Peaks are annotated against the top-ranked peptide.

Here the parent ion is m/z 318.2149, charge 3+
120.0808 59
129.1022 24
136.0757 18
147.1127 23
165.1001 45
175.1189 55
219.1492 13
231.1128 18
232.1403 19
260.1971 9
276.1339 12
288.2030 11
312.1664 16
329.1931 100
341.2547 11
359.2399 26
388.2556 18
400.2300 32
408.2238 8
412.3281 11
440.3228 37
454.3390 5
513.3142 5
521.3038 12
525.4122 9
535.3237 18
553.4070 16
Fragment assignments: y1 = 175.1189 | y2 = 232.1403 | y3 = 329.1931 | y3^2 = 165.1001 | y4 = 400.2300 | y5 = 513.3142 | b3 = 341.2547 | b4 = 440.3228 | b5 = 553.4070 | y3-NH3 = 312.1664 | a4 = 412.3281 | a5 = 525.4122
Sequence: KIVVIAPGR - 99%
Modified residues: none
Elemental formula: C44H81N13O10
Theoretical neutral mass: 951.6229 Da
Precursor error: -0.1 ppm
Bonds covered: 6 of 8
Species: Homo sapiens
Order not shown by the fragments: K1-V3

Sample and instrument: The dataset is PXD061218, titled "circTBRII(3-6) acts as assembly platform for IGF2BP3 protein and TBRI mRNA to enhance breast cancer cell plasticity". The biological material was derived from Homo sapiens. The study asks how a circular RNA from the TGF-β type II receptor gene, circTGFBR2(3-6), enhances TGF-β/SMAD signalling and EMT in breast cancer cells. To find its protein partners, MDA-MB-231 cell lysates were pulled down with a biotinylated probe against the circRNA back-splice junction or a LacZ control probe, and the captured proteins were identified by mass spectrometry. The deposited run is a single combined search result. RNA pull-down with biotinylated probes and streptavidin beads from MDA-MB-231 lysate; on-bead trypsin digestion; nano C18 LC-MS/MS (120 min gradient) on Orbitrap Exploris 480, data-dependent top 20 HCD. Sample conditions: strain: MDA-MB-231; material: cell lysate; extract: RNA pull-down with biotinylated antisense probe, on-bead tryptic digest. For digestion, trypsin was used. Acquisition: HCD on Orbitrap Exploris 480.